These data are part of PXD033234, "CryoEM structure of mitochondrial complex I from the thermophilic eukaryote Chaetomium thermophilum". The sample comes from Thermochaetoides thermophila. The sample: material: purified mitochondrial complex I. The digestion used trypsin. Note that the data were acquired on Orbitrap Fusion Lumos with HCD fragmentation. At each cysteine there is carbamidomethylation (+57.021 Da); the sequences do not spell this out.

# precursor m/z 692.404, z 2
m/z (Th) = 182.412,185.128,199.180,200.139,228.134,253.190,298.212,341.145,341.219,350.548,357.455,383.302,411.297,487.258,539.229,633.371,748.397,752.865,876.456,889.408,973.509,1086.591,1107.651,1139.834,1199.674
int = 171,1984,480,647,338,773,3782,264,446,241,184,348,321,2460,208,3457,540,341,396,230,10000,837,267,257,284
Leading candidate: LAIIPQDPTLFR 99%
Modified residues: none; Formula: C65H106N16O17; Cleavages seen: 6 of 11; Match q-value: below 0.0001; Protein match: ATP-binding cassette transporter protein YOR1-like protein (CTHT_0062200, G0SE28); Protein positions: 1247-1258; Observed mass: 1382.793 Da
Peak labels: b2 185.128 | b3 298.212 | PQD internal 341.145 | a4 383.302 | b4 411.297 | y8++ 487.258 | y5 633.371 | y6 748.397 | y7 876.456 | y8 973.509 | y9 1086.591 | y10 1199.674